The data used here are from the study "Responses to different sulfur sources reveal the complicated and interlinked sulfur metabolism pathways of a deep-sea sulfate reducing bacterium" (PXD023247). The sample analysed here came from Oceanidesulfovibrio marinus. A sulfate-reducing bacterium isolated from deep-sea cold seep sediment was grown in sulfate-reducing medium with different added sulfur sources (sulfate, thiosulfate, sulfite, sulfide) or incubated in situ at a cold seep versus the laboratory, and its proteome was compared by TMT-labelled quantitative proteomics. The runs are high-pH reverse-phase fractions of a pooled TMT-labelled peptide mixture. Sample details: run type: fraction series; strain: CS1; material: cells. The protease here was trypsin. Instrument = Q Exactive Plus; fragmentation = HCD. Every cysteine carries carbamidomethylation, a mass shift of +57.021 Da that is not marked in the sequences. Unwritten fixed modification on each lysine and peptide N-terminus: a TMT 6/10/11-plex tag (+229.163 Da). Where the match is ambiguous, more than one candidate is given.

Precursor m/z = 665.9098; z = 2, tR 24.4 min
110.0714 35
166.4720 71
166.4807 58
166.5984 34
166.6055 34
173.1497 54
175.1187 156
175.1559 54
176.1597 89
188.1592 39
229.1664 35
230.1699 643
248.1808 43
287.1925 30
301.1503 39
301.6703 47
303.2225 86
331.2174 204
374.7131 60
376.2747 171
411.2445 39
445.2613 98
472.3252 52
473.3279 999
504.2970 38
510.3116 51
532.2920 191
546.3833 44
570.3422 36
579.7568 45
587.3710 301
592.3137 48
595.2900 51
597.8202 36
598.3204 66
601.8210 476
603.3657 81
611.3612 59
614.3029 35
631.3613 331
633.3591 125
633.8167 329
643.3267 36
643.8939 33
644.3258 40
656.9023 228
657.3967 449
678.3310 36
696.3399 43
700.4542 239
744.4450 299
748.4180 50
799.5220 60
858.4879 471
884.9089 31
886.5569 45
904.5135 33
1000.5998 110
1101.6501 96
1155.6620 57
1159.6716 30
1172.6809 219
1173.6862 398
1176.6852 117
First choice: TNSVLNPK
Confidence: very strong, 99%
PTMs: only the fixed ones
Chemical formula: C53[13C]8H105N13[15N]2O17
Monoisotopic mass: 1329.8022 Da
Precursor mass error: +2.1 ppm
Matched intensity: 59%
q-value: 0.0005
Taxon: Oceanidesulfovibrio marinus
Measured neutral mass: 1329.805 Da
Peak identities: 473.3279 [y2]; 230.1699 [tag ion]; 858.4879 [b6]; 657.3967 [p-17^2+]; 631.3613 [b4]; 587.3710 [y3]; 744.4450 [b5]; 700.4542 [y4]; 656.9023 [p-18^2+]; 331.2174 [b1]; 532.2920 [b3]; 376.2747 [y1]; 1000.5998 [y7]; 445.2613 [b2]; 303.2225 [a1]; 603.3657 [a4]; 799.5220 [y5]; 886.5569 [y6]; 301.1503 [NSV internal]; 504.2970 [a3]; 570.3422 [y3-17]